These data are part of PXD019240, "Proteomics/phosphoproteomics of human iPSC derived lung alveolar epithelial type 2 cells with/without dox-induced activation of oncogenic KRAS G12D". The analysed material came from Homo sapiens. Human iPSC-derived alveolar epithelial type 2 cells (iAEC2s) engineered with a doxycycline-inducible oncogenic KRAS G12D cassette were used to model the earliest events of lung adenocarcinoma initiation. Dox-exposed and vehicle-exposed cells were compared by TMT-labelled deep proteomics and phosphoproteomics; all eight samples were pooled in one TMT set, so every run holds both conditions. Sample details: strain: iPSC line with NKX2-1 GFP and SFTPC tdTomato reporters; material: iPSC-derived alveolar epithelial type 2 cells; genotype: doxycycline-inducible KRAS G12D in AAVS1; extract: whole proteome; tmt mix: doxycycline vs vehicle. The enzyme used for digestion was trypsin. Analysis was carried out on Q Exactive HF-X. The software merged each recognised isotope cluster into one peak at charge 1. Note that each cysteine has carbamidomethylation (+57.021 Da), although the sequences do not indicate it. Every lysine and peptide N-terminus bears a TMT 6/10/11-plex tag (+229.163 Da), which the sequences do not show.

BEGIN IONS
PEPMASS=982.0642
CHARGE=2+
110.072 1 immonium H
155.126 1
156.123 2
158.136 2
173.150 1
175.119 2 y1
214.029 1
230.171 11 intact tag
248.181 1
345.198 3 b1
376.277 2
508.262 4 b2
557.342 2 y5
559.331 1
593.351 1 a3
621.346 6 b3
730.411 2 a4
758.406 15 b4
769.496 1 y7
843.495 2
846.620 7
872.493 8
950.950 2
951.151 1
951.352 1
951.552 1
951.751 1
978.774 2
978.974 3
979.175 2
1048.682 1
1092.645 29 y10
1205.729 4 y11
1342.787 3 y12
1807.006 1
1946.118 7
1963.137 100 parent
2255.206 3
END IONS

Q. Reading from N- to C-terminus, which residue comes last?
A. That is arginine (R).

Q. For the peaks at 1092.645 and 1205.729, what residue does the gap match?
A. For a gap of 113.084, the match is leucine or isoleucine (L/I), with residue mass 113.084.

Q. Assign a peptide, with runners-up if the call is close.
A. DYLHLPPEIVPATLR - very strong, 99%